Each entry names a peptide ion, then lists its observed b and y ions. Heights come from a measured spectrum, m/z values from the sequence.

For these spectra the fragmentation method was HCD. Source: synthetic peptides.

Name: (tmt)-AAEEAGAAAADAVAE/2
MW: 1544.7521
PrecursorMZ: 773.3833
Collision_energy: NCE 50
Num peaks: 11
148.060 10 y1
219.098 6 y2
301.207 15 b1
372.244 17 b2
501.287 28 b3
630.330 65 b4
701.367 20 b5
758.388 100 b6
829.425 32 b7
900.462 6 b8
971.500 1 b9

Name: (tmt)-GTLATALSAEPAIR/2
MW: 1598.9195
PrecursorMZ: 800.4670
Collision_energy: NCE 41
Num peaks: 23
175.119 61 y1
287.192 21 b1
288.203 6 y2
359.240 3 y3
388.239 41 b2
456.293 100 y4
501.323 28 b3
572.361 25 b4
585.336 2 y5
656.373 4 y6
673.408 20 b5
743.405 6 y7
744.445 26 b6
856.489 4 y8
857.529 11 b7
927.526 7 y9
944.561 8 b8
1015.599 3 b9
1028.573 7 y10
1099.611 6 y11
1144.641 6 b10
1212.695 3 y12
1313.742 1 y13

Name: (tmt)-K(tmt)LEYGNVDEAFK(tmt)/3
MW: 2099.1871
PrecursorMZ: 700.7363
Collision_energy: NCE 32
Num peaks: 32
262.176 1 y2(2+)
294.218 6 b1(2+)
350.760 6 b2(2+)
376.276 28 y1
415.281 44 b3(2+)
496.813 18 b4(2+)
523.344 41 y2
525.323 19 b5(2+)
582.345 91 b6(2+)
587.428 6 b1
594.381 40 y3
631.879 44 b7(2+)
689.393 100 b8(2+)
723.424 43 y4
753.914 53 b9(2+)
789.432 35 b10(2+)
829.555 7 b3
838.451 57 y5
862.967 9 b11(2+)
937.519 12 y6
992.618 4 b4
1049.640 4 b5
1051.562 4 y7
1108.584 10 y8
1163.682 7 b6
1262.751 1 b7
1271.647 7 y9
1377.778 4 b8
1400.690 3 y10
1506.820 1 b9
1513.774 3 y11
1577.858 1 b10

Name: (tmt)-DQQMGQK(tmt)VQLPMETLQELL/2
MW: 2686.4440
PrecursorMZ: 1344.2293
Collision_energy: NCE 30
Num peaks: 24
345.197 36 b1
473.256 6 b2
502.287 6 y4
601.314 15 b3
732.355 15 b4
751.414 28 b9(2+)
789.376 4 b5
807.956 66 b10(2+)
856.482 4 b11(2+)
917.435 11 b6
922.002 17 b12(2+)
986.523 43 b13(2+)
1037.047 38 b14(2+)
1073.555 43 y9
1093.589 43 b15(2+)
1157.619 62 b16(2+)
1186.639 9 y10
1222.140 100 b17(2+)
1274.693 15 b7
1278.682 57 b18(2+)
1314.697 4 y11
1373.761 19 b8
1501.820 21 b9
1614.904 40 b10

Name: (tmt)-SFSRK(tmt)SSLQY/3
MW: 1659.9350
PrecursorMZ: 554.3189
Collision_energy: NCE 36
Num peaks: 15
182.081 100 y1
310.140 33 y2
317.202 39 b1
354.206 22 b4(2+)
464.271 78 b2
551.303 50 b3
555.827 22 y7(2+)
576.351 22 b6(2+)
599.343 39 y8(2+)
619.867 56 b7(2+)
672.877 89 y9(2+)
676.409 83 b8(2+)
707.404 28 b4
740.438 50 b9(2+)
954.546 33 y6

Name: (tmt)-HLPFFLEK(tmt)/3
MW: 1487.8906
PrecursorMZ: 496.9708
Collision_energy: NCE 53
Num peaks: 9
184.118 3 b1(2+)
240.660 2 b2(2+)
289.187 2 b3(2+)
367.229 100 b1
376.276 20 y1
480.313 46 b2
505.318 15 y2
618.402 5 y3
724.434 1 b4

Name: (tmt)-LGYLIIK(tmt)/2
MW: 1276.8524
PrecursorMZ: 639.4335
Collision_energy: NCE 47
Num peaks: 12
343.254 41 b1
376.276 73 y1
400.276 64 b2
489.360 48 y2
563.339 100 b3
602.444 23 y3
676.423 64 b4
715.528 8 y4
789.507 20 b5
878.591 3 y5
902.591 4 b6
935.613 4 y6

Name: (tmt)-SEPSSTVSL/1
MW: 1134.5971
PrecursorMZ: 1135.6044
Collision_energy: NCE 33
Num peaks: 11
219.134 2 y2
317.202 19 b1
446.245 100 b2
543.298 7 b3
630.330 16 b4
690.367 14 y7
717.362 23 b5
818.409 48 b6
819.409 1 y8
917.478 38 b7
1004.510 21 b8

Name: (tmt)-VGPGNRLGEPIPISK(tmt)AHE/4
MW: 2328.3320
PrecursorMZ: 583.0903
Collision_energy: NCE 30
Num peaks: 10
285.119 30 y2
400.727 20 y5(2+)
505.795 50 y7(2+)
555.317 70 b9(2+)
603.843 30 b10(2+)
658.735 30 b15(3+)
660.385 100 b11(2+)
682.414 70 b16(3+)
800.446 10 y5
1010.583 10 y7

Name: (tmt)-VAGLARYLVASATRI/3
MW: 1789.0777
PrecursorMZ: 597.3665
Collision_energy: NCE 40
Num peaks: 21
132.102 11 y1
288.203 13 y2
329.239 42 b1
399.263 85 b6(2+)
400.276 23 b2
457.297 48 b3
460.288 17 y4
537.337 30 b8(2+)
547.320 39 y5
570.381 100 b4
586.871 62 b9(2+)
618.357 83 y6
622.390 55 b10(2+)
641.418 35 b5
665.906 80 b11(2+)
701.424 54 b12(2+)
717.425 100 y7
731.430 44 y14(2+)
751.948 37 b13(2+)
830.509 45 y8
993.573 39 y9

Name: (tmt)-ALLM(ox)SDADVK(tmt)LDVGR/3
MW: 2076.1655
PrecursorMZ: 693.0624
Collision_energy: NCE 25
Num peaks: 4
331.209 100 y3
508.327 100 y7(2+)
601.359 100 y9(2+)
873.989 100 b12(2+)

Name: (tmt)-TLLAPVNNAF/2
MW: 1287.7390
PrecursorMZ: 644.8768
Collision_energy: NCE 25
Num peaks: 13
166.086 6 y1
237.123 5 y2
351.166 3 y3
444.302 3 b2
465.209 3 y4
557.386 18 b3
628.423 100 b4
661.330 13 y6
725.476 2 b5
732.367 2 y7
824.544 33 b6
938.587 12 b7
1052.630 3 b8

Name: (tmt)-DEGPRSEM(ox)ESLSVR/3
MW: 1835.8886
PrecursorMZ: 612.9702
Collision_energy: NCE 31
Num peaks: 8
175.119 100 y1
345.197 100 b1
474.240 100 b2
500.749 50 b7(2+)
561.336 50 y5
682.335 100 y12(2+)
746.857 100 y13(2+)
782.362 50 b12(2+)

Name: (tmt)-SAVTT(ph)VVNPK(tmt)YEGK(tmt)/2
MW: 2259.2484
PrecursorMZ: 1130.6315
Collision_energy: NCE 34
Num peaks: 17
317.202 23 b1
376.276 28 y1
388.239 65 b2
433.297 50 y2
487.308 100 b3
562.340 19 y3
588.355 43 b4
647.382 20 y7(2+)
696.916 13 y8(2+)
725.403 26 y4
746.450 14 y9(2+)
967.506 14 b7
1082.661 16 y5
1179.714 74 y6
1293.757 36 y7
1392.825 25 y8
1491.894 12 y9